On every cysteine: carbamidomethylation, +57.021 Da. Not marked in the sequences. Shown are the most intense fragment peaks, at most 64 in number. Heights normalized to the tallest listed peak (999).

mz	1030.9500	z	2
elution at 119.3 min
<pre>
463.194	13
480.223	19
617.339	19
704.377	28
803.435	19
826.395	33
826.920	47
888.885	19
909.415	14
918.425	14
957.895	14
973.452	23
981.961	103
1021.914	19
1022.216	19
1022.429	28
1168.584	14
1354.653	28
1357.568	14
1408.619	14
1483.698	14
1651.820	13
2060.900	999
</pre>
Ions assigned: 803.435 y8+, 1168.584 y11+, 1354.653 y13+, 1483.698 y14+, 1651.820 y16+, 826.395 y16++, 1357.568 b13+, 957.895 b19++, 480.223 b6-H3PO4+, 981.961 parent-H3PO4++, 1022.429 parent-NH3++
Candidate: GANS[Phospho]PAEGELDHVSGENAVK (0.90)
Modified residues: phosphorylation on S4
Monoisotopic mass: 2059.8848 Da
Mass error: +0.3 ppm
Share of listed intensity explained: 20%
Cleavages seen: 7 of 19
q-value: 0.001
Precursor neutral mass: 2059.885 Da
Residues whose order the peaks leave open: G1-S4, P5-A6, G8-E9, L10-H12, S14-V19

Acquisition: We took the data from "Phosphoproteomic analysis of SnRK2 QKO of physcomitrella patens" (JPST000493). The study looks for phosphoproteins that act downstream of SnRK2 protein kinases in abscisic acid (ABA) signalling in the moss Physcomitrella patens. Phosphoproteomes of a SnRK2 quadruple knockout mutant were measured by label-free LC-MS/MS, presumably alongside wild type. Recorded for this sample: organism: Physcomitrella patens. Proteins were subjected to digestion with trypsin. Spectrometer: TripleTOF 5600.